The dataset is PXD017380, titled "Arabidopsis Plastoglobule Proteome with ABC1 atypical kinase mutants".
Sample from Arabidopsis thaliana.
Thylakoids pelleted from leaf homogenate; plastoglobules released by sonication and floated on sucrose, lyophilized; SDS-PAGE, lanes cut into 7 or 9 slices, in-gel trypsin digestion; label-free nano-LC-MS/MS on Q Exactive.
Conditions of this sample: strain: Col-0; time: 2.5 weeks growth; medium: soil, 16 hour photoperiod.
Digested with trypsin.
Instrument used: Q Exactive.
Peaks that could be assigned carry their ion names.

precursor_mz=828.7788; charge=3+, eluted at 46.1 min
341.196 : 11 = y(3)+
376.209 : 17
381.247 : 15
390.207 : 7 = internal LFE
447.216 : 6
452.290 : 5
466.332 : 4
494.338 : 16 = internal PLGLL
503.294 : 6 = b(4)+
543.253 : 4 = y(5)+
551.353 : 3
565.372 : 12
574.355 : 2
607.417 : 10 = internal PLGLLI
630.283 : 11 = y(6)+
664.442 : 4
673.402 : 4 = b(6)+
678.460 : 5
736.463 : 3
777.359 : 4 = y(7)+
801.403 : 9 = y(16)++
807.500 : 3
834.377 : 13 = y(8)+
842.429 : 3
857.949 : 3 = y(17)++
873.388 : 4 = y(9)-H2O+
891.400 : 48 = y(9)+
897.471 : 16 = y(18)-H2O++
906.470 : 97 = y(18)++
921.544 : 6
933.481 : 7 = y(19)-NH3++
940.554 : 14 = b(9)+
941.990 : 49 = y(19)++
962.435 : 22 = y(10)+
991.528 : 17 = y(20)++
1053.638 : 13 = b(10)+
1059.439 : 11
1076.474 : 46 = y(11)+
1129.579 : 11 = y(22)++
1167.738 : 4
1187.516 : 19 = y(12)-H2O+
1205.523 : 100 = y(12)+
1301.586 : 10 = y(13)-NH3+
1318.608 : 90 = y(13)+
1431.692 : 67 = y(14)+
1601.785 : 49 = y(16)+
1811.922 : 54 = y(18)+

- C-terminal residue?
  Lysine (K).

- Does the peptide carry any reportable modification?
  No, none.

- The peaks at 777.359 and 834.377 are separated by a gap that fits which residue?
  The residue matching the gap of 57.018 is glycine (G), residue mass 57.021.

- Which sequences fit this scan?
  LLFEVAPLGLLIENAGGFSSDGHK
Match confidence: 99%

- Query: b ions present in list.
  b4, b6, b9 and b10.